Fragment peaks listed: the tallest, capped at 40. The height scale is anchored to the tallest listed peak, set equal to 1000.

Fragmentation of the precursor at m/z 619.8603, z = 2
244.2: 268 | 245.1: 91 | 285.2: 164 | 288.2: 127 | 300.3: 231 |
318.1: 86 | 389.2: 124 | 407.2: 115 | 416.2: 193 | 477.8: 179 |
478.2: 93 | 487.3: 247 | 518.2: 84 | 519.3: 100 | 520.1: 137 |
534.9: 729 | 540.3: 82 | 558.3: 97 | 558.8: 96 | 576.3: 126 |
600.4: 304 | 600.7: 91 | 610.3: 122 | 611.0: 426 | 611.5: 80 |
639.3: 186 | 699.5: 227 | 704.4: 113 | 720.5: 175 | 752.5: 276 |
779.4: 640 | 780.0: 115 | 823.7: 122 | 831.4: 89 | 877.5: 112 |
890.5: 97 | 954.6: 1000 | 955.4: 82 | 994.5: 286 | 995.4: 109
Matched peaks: 288.2 = y2, 416.2 = y3, 487.3 = y4, 600.4 = y5, 699.5 = y6, 954.6 = y9, 477.8 = y9²⁺, 534.9 = y10²⁺, 285.2 = b3, 540.3 = b6, 639.3 = b7, 752.5 = b8, 611.0 = parent-H2O²⁺, 955.4 = y9 13C
Proposed sequence: GINPSAVLAQLR [confident]
Modified residues: none | Theoretical neutral mass: 1237.7143 Da | Cleavages seen: 7 of 11 | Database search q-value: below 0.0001 | Source protein: Cation efflux protein transmembrane domain-containing protein (AB1Y20_010801, A0AB34IQI1) | Residues: 426-437 | Protein's organism: Prymnesium parvum | Measured neutral mass: 1237.706 Da | Order taken from the database: G1-I2, P4-A6, L11-R12

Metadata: organism=Prymnesium parvum. Recorded for this sample: strain: 12B1; material: lyophilized cell pellet; extract: tryptic peptides (urea/SDS lysate). Digestion enzyme: trypsin. These are CID spectra acquired on Orbitrap Fusion. Expect fragment mass errors of up to 0.5 m/z.